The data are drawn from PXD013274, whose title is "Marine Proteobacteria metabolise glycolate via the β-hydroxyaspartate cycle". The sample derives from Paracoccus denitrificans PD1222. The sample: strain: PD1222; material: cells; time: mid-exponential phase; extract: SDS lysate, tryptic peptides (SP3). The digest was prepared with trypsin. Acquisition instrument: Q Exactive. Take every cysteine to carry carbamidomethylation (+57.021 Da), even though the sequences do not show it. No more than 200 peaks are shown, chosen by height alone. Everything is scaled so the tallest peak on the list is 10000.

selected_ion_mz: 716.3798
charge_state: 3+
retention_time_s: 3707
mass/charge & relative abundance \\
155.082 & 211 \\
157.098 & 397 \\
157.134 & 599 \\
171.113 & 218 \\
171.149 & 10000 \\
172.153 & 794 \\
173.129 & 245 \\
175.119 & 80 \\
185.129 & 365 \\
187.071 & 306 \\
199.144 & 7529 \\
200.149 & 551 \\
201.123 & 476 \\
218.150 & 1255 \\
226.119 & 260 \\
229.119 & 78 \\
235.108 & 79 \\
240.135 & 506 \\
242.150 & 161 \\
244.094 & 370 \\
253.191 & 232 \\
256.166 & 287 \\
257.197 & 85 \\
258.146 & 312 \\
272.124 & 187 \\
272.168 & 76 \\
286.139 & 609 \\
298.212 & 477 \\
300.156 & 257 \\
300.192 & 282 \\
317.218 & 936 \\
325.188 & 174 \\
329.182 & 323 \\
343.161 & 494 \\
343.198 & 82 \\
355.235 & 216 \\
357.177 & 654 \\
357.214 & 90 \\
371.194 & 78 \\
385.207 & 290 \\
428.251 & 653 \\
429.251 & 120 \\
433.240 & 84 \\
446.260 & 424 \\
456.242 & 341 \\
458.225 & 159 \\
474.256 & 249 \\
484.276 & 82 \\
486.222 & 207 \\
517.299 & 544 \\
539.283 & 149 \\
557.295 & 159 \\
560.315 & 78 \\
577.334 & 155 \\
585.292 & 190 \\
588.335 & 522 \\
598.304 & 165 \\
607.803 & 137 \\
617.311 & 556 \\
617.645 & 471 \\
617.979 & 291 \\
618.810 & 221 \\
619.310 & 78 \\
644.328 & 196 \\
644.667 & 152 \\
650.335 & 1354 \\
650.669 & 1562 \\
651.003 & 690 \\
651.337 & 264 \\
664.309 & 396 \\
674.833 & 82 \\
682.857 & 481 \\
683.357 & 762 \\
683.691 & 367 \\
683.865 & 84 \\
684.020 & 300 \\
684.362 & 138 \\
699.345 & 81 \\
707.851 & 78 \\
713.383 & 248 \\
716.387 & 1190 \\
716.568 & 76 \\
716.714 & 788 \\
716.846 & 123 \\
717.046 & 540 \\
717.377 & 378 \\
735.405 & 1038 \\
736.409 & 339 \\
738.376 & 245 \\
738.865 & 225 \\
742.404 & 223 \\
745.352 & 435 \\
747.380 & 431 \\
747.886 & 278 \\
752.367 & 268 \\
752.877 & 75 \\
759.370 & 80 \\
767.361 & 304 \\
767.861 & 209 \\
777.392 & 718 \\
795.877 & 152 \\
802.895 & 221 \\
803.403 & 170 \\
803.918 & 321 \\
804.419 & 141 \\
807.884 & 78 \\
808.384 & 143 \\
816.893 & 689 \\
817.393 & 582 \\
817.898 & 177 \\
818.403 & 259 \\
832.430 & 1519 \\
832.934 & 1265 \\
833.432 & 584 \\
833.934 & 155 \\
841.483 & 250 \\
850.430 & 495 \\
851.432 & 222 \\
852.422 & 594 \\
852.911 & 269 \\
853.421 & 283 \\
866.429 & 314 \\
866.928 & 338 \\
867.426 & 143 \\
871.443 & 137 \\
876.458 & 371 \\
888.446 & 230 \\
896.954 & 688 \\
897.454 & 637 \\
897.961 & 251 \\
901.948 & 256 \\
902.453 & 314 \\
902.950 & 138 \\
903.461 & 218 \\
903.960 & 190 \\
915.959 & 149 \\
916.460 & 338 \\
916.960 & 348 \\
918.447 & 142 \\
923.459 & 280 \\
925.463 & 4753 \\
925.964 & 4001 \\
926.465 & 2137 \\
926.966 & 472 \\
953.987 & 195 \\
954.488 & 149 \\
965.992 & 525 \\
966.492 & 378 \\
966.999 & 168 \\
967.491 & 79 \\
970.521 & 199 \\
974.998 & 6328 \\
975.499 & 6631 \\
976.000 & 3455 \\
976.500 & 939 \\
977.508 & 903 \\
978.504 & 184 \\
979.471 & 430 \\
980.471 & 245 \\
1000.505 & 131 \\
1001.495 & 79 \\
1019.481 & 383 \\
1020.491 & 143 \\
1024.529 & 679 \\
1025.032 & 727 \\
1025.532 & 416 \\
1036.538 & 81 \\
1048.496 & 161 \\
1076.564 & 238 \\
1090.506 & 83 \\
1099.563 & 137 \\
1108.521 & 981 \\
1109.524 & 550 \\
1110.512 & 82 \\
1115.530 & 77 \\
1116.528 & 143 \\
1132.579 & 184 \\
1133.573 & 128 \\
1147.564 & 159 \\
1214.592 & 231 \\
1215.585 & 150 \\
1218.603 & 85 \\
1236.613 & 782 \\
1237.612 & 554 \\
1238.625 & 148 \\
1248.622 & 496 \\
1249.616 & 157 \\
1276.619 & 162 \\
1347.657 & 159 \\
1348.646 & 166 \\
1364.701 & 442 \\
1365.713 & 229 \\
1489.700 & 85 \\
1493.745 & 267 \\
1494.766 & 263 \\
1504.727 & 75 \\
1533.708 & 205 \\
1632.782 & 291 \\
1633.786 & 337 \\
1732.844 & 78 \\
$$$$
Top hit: VVVGEGIEKKEEDFAAEVAK (prob. 99%)
Modified residues: none | Precursor mass error: +0.8 ppm | Intensity explained: 77% | Backbone bonds with an ion: 18 of 19 | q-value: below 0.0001 | Protein: Elongation factor Ts (tsf, A1B8E8) | Precursor neutral mass: 2146.118 Da | Order taken from the database: A19-K20
Annotation: 157.098 [internal VG]; 171.113 [internal GI]; 171.149 [a2]; 172.153 [a2 isotope]; 187.071 [internal GE]; 199.144 [b2]; 200.149 [b2 isotope]; 201.123 [y2-NH3]; 218.150 [y2]; 229.119 [internal EV]; 240.135 [internal EK-H2O]; 244.094 [internal GEG]; 256.166 [internal VVG]; 257.197 [internal KK]; 258.146 [internal EK]; 272.124 [internal AAE]; 286.139 [internal VGE]; 298.212 [b3]; 300.156 [internal EGI]; 300.192 [y3-NH3]; 317.218 [y3]; 343.161 [internal VGEG]; 355.235 [b4]; 357.177 [internal GEGI]; 371.194 [internal AAEV]; 385.207 [internal VVGE]; 428.251 [y4-H2O]; 429.251 [y4-H2O isotope]; 446.260 [y4]; 484.276 [b5]; 517.299 [y5]; 588.335 [y6]; 617.311 [y17+++]; 617.645 [y17+++ isotope]; 617.979 [y17+++ 2nd isotope]; 618.810 [y11++]; 619.310 [y11++ isotope]; 650.335 [y18+++]; 650.669 [y18+++ isotope]; 651.003 [y18+++ 2nd isotope]; 651.337 [y18+++ 3rd isotope]; 682.857 [y12++]; 683.357 [y19+++]; 683.691 [y19+++ isotope]; 684.020 [y19+++ 2nd isotope]; 735.405 [y7]; 736.409 [y7 isotope]; 738.376 [y13-H2O++]; 738.865 [y13-NH3++]; 747.380 [y13++]; 747.886 [y13++ isotope]; 803.918 [y14++]; 804.419 [y14++ isotope]; 832.430 [y15++]; 832.934 [y15++ isotope]; 833.432 [y15++ 2nd isotope]; 833.934 [y15++ 3rd isotope]; 850.430 [y8]; 851.432 [y8 isotope]; 888.446 [y16-NH3++]; 896.954 [y16++]; 897.454 [y16++ isotope]; 897.961 [y16++ 2nd isotope]; 915.959 [b17++]; 916.460 [y17-H2O++]; 916.960 [y17-H2O++ isotope]; 925.463 [y17++]; 925.964 [y17++ isotope]; 926.465 [y17++ 2nd isotope]; 926.966 [y17++ 3rd isotope]; 965.992 [y18-H2O++]; 966.492 [y18-H2O++ isotope]; 966.999 [y18-H2O++ 2nd isotope]; 974.998 [y18++]; 975.499 [y18++ isotope]; 976.000 [y18++ 2nd isotope]; 976.500 [y18++ 3rd isotope]; 979.471 [y9]; 980.471 [y9 isotope]; 1024.529 [y19++]; 1025.032 [y19++ isotope]; 1025.532 [y19++ 2nd isotope]; 1090.506 [y10-H2O]; 1108.521 [y10]; 1109.524 [y10 isotope]; 1218.603 [y11-H2O]; 1236.613 [y11]; 1237.612 [y11 isotope]; 1238.625 [y11 2nd isotope]; 1364.701 [y12]; 1365.713 [y12 isotope]; 1493.745 [y13]